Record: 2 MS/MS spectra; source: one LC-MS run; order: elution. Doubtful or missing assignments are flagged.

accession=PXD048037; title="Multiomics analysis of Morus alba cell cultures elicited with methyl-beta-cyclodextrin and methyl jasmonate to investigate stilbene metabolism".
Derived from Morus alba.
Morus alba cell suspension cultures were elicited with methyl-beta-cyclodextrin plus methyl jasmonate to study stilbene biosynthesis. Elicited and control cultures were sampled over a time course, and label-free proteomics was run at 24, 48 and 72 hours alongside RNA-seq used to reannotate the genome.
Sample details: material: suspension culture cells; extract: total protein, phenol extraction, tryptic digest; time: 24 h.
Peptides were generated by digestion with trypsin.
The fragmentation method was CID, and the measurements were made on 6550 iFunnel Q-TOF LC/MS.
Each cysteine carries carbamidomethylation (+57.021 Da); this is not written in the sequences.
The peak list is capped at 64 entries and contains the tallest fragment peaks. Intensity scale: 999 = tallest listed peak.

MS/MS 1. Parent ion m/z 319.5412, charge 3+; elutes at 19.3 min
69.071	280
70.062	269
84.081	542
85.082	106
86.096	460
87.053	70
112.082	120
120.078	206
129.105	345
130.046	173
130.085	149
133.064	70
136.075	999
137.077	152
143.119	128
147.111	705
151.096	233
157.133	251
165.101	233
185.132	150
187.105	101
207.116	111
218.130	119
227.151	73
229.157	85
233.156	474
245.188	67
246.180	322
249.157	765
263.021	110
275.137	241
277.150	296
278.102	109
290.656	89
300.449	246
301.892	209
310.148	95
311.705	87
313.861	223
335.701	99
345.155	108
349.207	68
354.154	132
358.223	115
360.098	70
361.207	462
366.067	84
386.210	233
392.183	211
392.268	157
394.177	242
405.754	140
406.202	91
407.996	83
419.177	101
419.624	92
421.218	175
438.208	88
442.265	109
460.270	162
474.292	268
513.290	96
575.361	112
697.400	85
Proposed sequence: RKPMALIK
P(correct): 60%
Fragment annotation:
69.071	280	none
70.062	269	immonium P
84.081	542	immonium K-NH3
85.082	106	none
86.096	460	immonium L/I
87.053	70	none
112.082	120	none
120.078	206	none
129.105	345	none
130.046	173	none
130.085	149	y1-NH3
133.064	70	none
136.075	999	none
137.077	152	none
143.119	128	none
147.111	705	y1
151.096	233	none
157.133	251	none
165.101	233	none
185.132	150	none
187.105	101	none
207.116	111	none
218.130	119	none
227.151	73	none
229.157	85	none
233.156	474	none
245.188	67	none
246.180	322	none
249.157	765	none
263.021	110	none
275.137	241	none
277.150	296	none
278.102	109	none
290.656	89	none
300.449	246	none
301.892	209	none
310.148	95	none
311.705	87	none
313.861	223	p-NH3+++
335.701	99	none
345.155	108	none
349.207	68	b6++
354.154	132	none
358.223	115	none
360.098	70	none
361.207	462	none
366.067	84	none
386.210	233	none
392.183	211	none
392.268	157	none
394.177	242	none
405.754	140	b7++
406.202	91	none
407.996	83	none
419.177	101	none
419.624	92	none
421.218	175	none
438.208	88	none
442.265	109	none
460.270	162	none
474.292	268	none
513.290	96	b4
575.361	112	none
697.400	85	b6

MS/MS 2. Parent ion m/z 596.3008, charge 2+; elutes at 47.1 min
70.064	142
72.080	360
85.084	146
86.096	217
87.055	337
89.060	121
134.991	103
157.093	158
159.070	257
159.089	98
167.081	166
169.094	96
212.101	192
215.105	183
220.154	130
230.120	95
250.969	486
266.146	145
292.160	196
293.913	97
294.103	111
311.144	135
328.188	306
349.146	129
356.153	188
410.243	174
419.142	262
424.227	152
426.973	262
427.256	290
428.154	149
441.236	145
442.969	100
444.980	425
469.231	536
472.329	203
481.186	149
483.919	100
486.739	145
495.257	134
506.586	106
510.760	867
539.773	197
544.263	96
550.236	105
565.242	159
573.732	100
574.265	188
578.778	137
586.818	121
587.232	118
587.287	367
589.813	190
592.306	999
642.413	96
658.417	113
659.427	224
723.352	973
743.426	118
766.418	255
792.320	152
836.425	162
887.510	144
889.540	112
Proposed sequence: NGPSLMPGGSFK
P(correct): 90%
PTMs: none
Elemental formula: C52H82N14O16S
Matched intensity: 38%
Backbone bonds with an ion: 5 of 11
Fragment annotation:
70.064	142	immonium P
72.080	360	none
85.084	146	none
86.096	217	immonium L/I
87.055	337	a1
89.060	121	none
134.991	103	none
157.093	158	none
159.070	257	none
159.089	98	none
167.081	166	none
169.094	96	none
212.101	192	int. PGG
215.105	183	none
220.154	130	none
230.120	95	none
250.969	486	none
266.146	145	none
292.160	196	none
293.913	97	none
294.103	111	none
311.144	135	none
328.188	306	none
349.146	129	int. GGSF
356.153	188	b4
410.243	174	none
419.142	262	none
424.227	152	none
426.973	262	none
427.256	290	none
428.154	149	none
441.236	145	none
442.969	100	none
444.980	425	none
469.231	536	b5
472.329	203	none
481.186	149	none
483.919	100	none
486.739	145	none
495.257	134	y5
506.586	106	none
510.760	867	y10++
539.773	197	none
544.263	96	none
550.236	105	none
565.242	159	none
573.732	100	none
574.265	188	none
578.778	137	none
586.818	121	none
587.232	118	none
587.287	367	p-H2O++
589.813	190	none
592.306	999	y6
642.413	96	none
658.417	113	none
659.427	224	none
723.352	973	y7
743.426	118	none
766.418	255	none
792.320	152	none
836.425	162	y8
887.510	144	none
889.540	112	none